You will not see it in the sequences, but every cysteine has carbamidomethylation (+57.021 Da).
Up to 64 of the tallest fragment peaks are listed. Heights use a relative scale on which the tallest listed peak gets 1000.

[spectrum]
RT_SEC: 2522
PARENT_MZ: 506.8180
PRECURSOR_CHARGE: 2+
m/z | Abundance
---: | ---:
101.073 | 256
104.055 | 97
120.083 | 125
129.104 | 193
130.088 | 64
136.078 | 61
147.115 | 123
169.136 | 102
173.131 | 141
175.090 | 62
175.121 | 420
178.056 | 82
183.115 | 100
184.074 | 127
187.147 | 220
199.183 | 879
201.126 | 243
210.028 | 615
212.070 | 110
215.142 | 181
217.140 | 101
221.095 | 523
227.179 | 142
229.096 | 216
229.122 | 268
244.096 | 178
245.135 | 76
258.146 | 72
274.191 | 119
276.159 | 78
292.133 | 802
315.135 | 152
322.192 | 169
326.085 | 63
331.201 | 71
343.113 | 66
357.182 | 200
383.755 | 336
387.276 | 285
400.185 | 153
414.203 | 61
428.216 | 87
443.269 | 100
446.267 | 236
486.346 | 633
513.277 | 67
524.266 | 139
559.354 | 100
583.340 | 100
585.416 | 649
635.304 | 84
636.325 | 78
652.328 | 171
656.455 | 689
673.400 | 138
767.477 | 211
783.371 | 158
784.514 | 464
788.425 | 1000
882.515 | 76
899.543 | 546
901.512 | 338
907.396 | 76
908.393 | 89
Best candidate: IDQAVVIVR
Probability: 99%
Elemental formula: C45H81N13O13; Monoisotopic mass: 1011.6077 Da; Backbone bonds with an ion: 8 of 8; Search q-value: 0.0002; Residues the ladder does not order: none
Annotated peaks: 656.455 -> y_6+; 585.416 -> y_5+; 486.346 -> y_4+; 899.543 -> y_8+; 784.514 -> y_7+; 175.121 -> y_1+; 387.276 -> y_3+; 229.122 -> b_2+; 101.073 -> imm. Q; 201.126 -> a_2+; 357.182 -> b_3+; 315.135 -> int(DQA); 274.191 -> y_2+; 428.216 -> b_4+; 882.515 -> y_8-NH3+; 414.203 -> int(DQAV)

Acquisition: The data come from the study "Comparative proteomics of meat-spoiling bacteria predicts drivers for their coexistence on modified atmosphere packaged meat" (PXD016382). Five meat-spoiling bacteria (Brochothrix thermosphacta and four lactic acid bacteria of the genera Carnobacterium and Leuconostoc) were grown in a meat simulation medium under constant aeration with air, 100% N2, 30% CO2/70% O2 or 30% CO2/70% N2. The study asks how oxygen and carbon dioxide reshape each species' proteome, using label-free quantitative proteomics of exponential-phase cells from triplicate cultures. The proteins were cleaved with trypsin. Precursors were fragmented using HCD; instrument: Q Exactive HF-X.